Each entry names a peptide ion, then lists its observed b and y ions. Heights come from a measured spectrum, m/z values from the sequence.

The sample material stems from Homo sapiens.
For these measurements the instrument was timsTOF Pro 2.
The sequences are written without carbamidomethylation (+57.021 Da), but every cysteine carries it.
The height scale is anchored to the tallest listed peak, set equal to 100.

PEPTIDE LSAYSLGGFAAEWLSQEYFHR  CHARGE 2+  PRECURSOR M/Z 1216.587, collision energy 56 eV
312.178 , 42 (y2); 435.224 , 40 (b4);
522.256 , 100 (b5); 622.310 , 83 (y4);
635.340 , 50 (b6); 751.352 , 47 (y5);
879.411 , 18 (y6); 966.443 , 62 (y7);
1038.526 , 88 (b11); 1079.527 , 17 (y8);
1265.606 , 17 (y9); 1465.686 , 50 (y11);
1536.723 , 20 (y12); 1683.791 , 90 (y13)

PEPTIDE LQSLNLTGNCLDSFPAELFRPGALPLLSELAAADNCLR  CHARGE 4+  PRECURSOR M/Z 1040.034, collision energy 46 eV
329.182 , 67 (b3); 374.674 , 45 (y6(2+));
556.309 , 75 (b5); 562.277 , 40 (y4);
669.393 , 59 (b6); 677.304 , 42 (y5);
748.341 , 57 (y6); 770.441 , 20 (b7);
819.378 , 82 (y7); 890.415 , 100 (y8);
1003.499 , 57 (y9); 1092.583 , 85 (y20(2+));
1101.536 , 49 (b10); 1132.542 , 62 (y10);
1139.070 , 16 (b20(2+)); 1187.597 , 78 (b21(2+));
1213.647 , 21 (y22(2+)); 1214.620 , 24 (b11);
1219.574 , 12 (y11); 1297.692 , 42 (y24(2+));
1308.168 , 13 (b24(2+)); 1329.647 , 11 (b12);
1332.658 , 11 (y12); 1356.694 , 23 (b25(2+));
1413.236 , 11 (b26(2+)); 1414.742 , 11 (y26(2+));
1416.679 , 12 (b13); 1469.778 , 11 (b27(2+));
1472.255 , 41 (y27(2+)); 1563.747 , 11 (b14);
1669.876 , 40 (b31(2+))

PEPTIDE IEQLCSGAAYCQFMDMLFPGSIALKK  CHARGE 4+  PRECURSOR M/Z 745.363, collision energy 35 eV
243.134 , 70 (b2); 286.710 , 54 (y5(2+));
371.193 , 47 (b3); 407.263 , 74 (y8(2+));
459.329 , 77 (y4); 480.797 , 64 (y9(2+));
484.277 , 55 (b4); 602.860 , 59 (y11(2+));
716.466 , 14 (y7); 725.893 , 84 (y13(2+));
788.361 , 69 (b7); 813.519 , 58 (y8);
863.457 , 30 (y15(2+)); 930.435 , 43 (b9);
943.472 , 100 (y16(2+)); 960.588 , 49 (y9);
1025.004 , 14 (y17(2+)); 1073.672 , 50 (y10);
1124.552 , 15 (y20(2+)); 1204.712 , 16 (y11);
1319.739 , 82 (y12); 1450.780 , 15 (y13)

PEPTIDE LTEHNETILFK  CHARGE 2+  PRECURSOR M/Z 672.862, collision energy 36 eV
294.181 , 95 (y2); 344.182 , 72 (b3);
407.265 , 79 (y3); 481.241 , 24 (b4);
520.349 , 67 (y4); 595.283 , 21 (b5);
724.326 , 83 (b6); 825.374 , 81 (b7);
864.483 , 29 (y7); 938.458 , 60 (b8);
1001.541 , 21 (y8); 1051.542 , 100 (b9);
1130.584 , 17 (y9)

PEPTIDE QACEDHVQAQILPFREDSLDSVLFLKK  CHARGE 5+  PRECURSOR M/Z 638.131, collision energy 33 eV
360.134 , 100 (b3); 388.292 , 78 (y3);
531.832 , 19 (y9(2+)); 535.360 , 32 (y4);
584.246 , 85 (b10(2+)); 648.444 , 66 (y5);
697.330 , 32 (b12(2+)); 741.262 , 27 (b6);
840.331 , 54 (b7); 897.493 , 38 (y15(2+));
949.572 , 54 (y8); 954.035 , 31 (y16(2+));
1039.426 , 18 (b9); 1520.763 , 46 (b26(2+))

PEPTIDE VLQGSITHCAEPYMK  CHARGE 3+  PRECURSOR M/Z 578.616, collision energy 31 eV
341.218 , 55 (b3); 441.217 , 18 (y3);
538.269 , 93 (y4); 568.747 , 100 (y9(2+));
625.289 , 75 (y10(2+)); 668.805 , 20 (y11(2+));
697.316 , 42 (y12(2+)); 738.349 , 60 (y6);
898.380 , 89 (y7); 1035.439 , 20 (y8);
1136.486 , 55 (y9)

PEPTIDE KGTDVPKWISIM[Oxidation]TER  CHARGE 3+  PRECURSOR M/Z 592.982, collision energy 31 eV
287.171 , 30 (b3); 402.198 , 53 (b4);
405.209 , 14 (y3); 501.267 , 76 (b5);
598.320 , 100 (b6); 613.351 , 39 (b11(2+));
638.840 , 47 (y10(2+)); 686.868 , 75 (b12(2+));
726.414 , 36 (b7); 737.392 , 38 (b13(2+));
1051.524 , 43 (y8); 1179.619 , 92 (y9);
1276.672 , 28 (y10)

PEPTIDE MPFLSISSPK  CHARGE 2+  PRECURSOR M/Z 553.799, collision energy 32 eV
244.166 , 38 (y2); 331.198 , 20 (y3);
376.169 , 15 (b3); 418.230 , 7 (y4);
489.253 , 36 (b4); 531.314 , 29 (y5);
576.285 , 17 (b5); 618.346 , 100 (y6);
731.430 , 57 (y7); 878.498 , 36 (y8);
975.551 , 32 (y9)

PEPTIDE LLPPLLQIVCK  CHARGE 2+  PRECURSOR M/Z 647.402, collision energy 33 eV
307.143 , 100 (y2); 406.212 , 62 (y3);
421.281 , 31 (b4); 519.296 , 13 (y4);
534.365 , 72 (b5); 647.354 , 72 (y5);
760.439 , 27 (y6); 873.523 , 69 (y7);
970.575 , 63 (y8); 1067.628 , 53 (y9)

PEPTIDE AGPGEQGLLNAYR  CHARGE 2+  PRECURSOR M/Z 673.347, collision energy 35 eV
338.182 , 100 (y2); 409.219 , 87 (y3);
412.183 , 46 (b5); 523.262 , 40 (y4);
636.346 , 95 (y5); 749.430 , 25 (y6);
806.452 , 73 (y7); 823.431 , 26 (b9);
934.510 , 81 (y8); 1008.511 , 13 (b11);
1063.553 , 96 (y9); 1120.575 , 44 (y10);
1217.627 , 64 (y11); 1274.649 , 13 (y12)

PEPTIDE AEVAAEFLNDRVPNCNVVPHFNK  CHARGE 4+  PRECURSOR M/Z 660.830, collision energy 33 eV
261.156 , 56 (y2); 408.224 , 76 (y3);
545.283 , 71 (y4); 557.777 , 50 (y9(2+));
571.272 , 100 (b6); 642.336 , 62 (y5);
658.336 , 62 (b12(2+)); 663.325 , 53 (y11(2+));
741.404 , 12 (y6); 848.423 , 21 (y14(2+));
905.444 , 41 (y15(2+)); 954.516 , 32 (y8);
961.986 , 34 (y16(2+)); 1035.521 , 43 (y17(2+));
1135.560 , 11 (y19(2+)); 1315.664 , 38 (b12);
1325.642 , 58 (y11)

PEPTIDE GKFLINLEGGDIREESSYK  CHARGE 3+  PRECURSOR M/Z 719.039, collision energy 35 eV
310.176 , 7 (y2); 333.192 , 32 (b3);
397.208 , 27 (y3); 446.276 , 17 (b4);
484.240 , 38 (y4); 506.259 , 76 (y8(2+));
559.360 , 68 (b5); 613.283 , 19 (y5);
620.794 , 26 (y11(2+)); 673.403 , 15 (b6);
685.315 , 21 (y12(2+)); 741.857 , 100 (y13(2+));
742.325 , 16 (y6); 771.917 , 33 (b14(2+));
786.487 , 8 (b7); 798.879 , 43 (y14(2+));
855.421 , 19 (y15(2+)); 898.427 , 7 (y7);
911.963 , 29 (y16(2+)); 915.530 , 41 (b8);
923.471 , 7 (b17(2+)); 985.497 , 32 (y17(2+));
1011.511 , 17 (y8); 1049.544 , 7 (y18(2+));
1144.600 , 8 (b11); 1183.559 , 16 (y10);
1240.580 , 43 (y11); 1369.623 , 7 (y12);
1596.750 , 21 (y14)